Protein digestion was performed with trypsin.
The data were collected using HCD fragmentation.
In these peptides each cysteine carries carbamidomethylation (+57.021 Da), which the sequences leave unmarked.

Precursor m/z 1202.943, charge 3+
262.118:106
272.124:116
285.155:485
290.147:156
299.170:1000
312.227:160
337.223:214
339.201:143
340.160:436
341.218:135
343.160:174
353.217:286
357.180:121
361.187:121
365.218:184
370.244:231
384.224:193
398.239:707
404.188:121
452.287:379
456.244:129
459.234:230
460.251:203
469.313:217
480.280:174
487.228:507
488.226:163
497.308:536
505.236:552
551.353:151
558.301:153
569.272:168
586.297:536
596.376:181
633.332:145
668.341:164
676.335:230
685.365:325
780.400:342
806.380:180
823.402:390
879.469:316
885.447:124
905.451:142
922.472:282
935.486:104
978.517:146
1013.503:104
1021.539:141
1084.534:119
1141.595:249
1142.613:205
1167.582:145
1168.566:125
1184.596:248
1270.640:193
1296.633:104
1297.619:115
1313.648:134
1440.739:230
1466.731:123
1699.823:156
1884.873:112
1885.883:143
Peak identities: -
Putative peptide: not identified